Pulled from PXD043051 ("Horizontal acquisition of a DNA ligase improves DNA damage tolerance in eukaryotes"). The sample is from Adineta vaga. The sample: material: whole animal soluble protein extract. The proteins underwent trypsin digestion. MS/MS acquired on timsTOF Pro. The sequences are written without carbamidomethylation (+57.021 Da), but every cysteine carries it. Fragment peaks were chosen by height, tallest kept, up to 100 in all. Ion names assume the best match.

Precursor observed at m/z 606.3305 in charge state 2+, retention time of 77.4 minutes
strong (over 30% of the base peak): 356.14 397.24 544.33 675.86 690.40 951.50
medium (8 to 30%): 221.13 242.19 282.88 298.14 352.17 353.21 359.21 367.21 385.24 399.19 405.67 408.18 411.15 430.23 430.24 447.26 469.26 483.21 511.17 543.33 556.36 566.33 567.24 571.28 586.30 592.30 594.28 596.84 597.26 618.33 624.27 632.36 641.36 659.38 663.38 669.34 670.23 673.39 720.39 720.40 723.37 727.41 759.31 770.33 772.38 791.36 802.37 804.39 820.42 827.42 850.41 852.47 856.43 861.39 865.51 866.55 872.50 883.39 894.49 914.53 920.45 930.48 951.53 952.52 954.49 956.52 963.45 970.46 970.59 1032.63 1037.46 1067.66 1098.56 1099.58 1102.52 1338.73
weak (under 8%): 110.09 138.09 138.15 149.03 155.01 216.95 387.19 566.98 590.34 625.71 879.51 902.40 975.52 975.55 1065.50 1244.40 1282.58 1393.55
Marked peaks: y3 (359.21); y4 (430.24); y5 (543.33); y6 (690.40); y8 (894.49); y9 (951.50); y10 (1098.56); b6 (669.34); y7-NH3 (820.42)
Suggested sequence: LFGGFFIAPSR (probable); LFGGFFLAPSR (outside chance)
The sequence fits with Ile and with Leu.
Modified residues: none
Precursor mass error: -2.8 ppm
Explained intensity: 17%
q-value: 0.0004
Order not shown by the fragments: G4-F5, P9-R11